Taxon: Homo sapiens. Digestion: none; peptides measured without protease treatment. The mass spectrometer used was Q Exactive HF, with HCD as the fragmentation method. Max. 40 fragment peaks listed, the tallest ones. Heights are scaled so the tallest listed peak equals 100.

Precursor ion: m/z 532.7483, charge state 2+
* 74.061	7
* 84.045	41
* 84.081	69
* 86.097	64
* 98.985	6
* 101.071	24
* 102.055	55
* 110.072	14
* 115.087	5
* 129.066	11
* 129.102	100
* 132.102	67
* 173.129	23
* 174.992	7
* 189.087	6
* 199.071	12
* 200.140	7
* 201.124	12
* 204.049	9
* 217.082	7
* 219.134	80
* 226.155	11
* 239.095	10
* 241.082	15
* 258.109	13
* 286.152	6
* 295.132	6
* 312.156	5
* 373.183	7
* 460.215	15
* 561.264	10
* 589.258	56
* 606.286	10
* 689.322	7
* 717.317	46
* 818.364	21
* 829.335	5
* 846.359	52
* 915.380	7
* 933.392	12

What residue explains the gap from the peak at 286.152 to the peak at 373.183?
The gap is 87.031, which matches serine (S), residue mass 87.032.

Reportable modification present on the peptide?
No reportable modification.

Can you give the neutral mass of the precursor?
First m/z − 1.00728, then × 2: 1063.482 Da.

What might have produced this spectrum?
  RESSEQESL, probability 99%

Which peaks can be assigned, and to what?
84.045 → immonium E-H2O
86.097 → immonium L/I
101.071 → immonium Q
102.055 → immonium E
132.102 → y1
189.087 → internal ES-CO
199.071 → internal ES-H2O
201.124 → y2-H2O
217.082 → internal ES
219.134 → y2
258.109 → internal EQ
286.152 → b2
295.132 → b5++
373.183 → b3
460.215 → b4
561.264 → a5
589.258 → b5
689.322 → a6
717.317 → b6
818.364 → a7
829.335 → b7-NH3
846.359 → b7
915.380 → b8-H2O
933.392 → b8

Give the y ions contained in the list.
y1 and y2.